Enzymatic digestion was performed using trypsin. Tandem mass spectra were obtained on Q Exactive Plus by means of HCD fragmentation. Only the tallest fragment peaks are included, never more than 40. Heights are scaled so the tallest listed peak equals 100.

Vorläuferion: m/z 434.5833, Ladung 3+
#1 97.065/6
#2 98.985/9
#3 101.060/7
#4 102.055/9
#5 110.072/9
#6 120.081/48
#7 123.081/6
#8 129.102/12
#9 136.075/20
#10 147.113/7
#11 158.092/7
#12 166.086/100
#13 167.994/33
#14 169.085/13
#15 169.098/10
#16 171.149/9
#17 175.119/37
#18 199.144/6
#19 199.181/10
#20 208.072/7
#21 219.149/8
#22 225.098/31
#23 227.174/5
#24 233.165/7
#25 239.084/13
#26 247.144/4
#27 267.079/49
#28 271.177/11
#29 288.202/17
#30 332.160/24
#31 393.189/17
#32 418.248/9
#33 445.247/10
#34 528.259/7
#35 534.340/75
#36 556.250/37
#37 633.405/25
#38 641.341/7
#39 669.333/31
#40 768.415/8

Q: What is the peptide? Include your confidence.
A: SHPAYLVVFLR
Certainty: very high

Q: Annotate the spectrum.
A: y4 534.340, imm F 120.081, y1 175.119, b5 556.250, b2 225.098, b6 669.333, y5 633.405, internal PAY 332.160, imm Y 136.075, y2 288.202, b4 393.189, y2-NH3 271.177, internal PA 169.098, internal PAYL 445.247, internal VV-CO 171.149, imm H 110.072, y3-NH3 418.248, internal VF-CO 219.149, a6 641.341, a5 528.259, y1-NH3 158.092, internal VV 199.144, internal VF 247.144

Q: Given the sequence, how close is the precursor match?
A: m/z calculated: 434.5837. Resulting error: -0.9 ppm.

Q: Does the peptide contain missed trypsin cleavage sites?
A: No missed cleavages.

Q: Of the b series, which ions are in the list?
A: b2, b4, b5 and b6.